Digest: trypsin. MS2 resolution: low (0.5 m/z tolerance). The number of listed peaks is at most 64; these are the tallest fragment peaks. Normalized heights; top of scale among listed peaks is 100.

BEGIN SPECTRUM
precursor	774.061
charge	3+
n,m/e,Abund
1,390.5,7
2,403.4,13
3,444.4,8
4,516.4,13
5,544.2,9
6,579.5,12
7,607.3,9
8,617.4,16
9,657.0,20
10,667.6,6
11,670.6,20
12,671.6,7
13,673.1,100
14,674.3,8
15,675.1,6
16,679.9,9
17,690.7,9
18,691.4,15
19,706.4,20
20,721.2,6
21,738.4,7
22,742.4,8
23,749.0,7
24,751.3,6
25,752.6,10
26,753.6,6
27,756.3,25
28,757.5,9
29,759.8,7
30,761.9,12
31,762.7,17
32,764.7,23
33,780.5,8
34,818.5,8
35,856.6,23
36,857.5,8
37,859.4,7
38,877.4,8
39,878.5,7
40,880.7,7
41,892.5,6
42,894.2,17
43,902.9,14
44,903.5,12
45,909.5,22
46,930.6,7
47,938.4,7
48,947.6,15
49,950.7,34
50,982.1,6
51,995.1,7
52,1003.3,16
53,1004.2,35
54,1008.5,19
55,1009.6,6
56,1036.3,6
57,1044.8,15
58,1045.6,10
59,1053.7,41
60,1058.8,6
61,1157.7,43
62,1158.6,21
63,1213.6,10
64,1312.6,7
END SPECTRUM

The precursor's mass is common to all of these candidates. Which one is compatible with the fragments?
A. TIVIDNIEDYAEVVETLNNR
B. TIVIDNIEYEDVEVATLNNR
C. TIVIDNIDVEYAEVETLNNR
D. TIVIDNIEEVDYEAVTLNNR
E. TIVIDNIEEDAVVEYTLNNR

Best fit: E
The b and y ion matches total 6 for A, 6 for B, 7 for C, 6 for D and 12 for E.

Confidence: 0.99
Fragment ions:
1053.7,y18++
1004.2,y17++
950.7,b17-H2O++
909.5,y7+
657.0,b12++
706.4,b13++
1008.5,y8+
894.2,b16-H2O++
617.4,y5+
947.6,y16++
1044.8,y18-H2O++
902.9,b16++
516.4,y4+
403.4,y3+
761.9,b14-H2O++
1213.6,b11+
607.3,b11++
780.5,y6+
1312.6,b12+
995.1,y17-H2O++
892.5,y7-NH3+